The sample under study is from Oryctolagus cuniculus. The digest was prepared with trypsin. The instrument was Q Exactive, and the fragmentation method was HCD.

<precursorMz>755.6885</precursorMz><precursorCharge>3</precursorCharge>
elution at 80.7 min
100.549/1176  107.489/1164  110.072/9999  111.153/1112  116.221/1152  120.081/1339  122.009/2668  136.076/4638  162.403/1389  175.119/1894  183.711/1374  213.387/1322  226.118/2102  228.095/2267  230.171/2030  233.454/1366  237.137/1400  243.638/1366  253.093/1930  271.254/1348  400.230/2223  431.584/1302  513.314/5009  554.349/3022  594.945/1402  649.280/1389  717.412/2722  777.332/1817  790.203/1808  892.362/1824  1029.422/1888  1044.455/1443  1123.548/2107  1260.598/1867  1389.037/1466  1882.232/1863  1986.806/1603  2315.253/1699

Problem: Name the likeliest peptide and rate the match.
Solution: [TMT6plex]-PINYC[Methylthio]VTGLHDC[Methylthio]DIPQR
Estimated probability: 99%

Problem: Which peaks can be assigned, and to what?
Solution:
H immonium	110.07
y4	513.31
Y immonium	136.08
b3	554.35
b4	717.41
y3	400.23
b8	1123.55
internal-PQ	226.12
whole tag	230.17
internal-HD	253.09
y1	175.12
y8	1029.42
y7	892.36
y6	777.33

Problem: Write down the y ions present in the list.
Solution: y1, y3, y4, y6, y7 and y8.